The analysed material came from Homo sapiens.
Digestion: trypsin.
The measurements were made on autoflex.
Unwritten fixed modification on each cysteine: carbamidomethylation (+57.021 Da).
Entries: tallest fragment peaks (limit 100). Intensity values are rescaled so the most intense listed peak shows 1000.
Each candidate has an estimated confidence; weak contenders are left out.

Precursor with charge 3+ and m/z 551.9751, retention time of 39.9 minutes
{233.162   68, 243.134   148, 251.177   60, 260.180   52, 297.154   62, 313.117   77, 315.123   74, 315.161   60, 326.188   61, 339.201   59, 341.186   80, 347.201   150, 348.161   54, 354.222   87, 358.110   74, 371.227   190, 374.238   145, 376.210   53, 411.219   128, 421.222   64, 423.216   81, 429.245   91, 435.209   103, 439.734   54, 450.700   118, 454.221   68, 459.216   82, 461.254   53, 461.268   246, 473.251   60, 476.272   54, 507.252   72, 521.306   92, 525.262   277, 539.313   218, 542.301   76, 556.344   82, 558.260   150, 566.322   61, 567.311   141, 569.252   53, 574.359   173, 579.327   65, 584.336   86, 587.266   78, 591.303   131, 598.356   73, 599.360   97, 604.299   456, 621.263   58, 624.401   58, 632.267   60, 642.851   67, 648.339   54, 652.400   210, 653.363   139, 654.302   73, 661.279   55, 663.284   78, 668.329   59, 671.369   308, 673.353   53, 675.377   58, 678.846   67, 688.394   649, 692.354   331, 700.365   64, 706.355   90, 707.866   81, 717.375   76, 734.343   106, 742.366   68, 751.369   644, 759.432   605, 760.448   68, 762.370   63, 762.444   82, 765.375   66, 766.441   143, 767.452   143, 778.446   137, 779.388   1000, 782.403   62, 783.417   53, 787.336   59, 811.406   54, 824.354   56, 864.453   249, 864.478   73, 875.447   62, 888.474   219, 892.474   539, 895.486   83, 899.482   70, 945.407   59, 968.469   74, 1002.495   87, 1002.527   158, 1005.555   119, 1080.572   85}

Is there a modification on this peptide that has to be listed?
No, none to report.

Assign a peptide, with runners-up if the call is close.
LKEPALNEANLSNLK
Match confidence: very strong, 99%
Lower-ranked matches: none found

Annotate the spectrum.
- 371.227: b_3
- 374.238: y_3
- 411.219: int(EPAL)
- 439.734: b_8-17(2+)
- 461.268: y_4
- 521.306: b_5-18
- 525.262: int(PALNE)
- 539.313: b_5
- 556.344: y_5-18
- 574.359: y_5
- 624.401: a_6
- 652.400: b_6
- 671.369: y_6-17
- 688.394: y_6
- 759.432: y_7
- 766.441: b_7
- 888.474: y_8
- 895.486: b_8
- 1002.527: y_9
- 1080.572: b_10

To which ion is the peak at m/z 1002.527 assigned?
mz=1002.527; ion=y_9; description=the last 9 residues (NEANLSNLK), charge 1+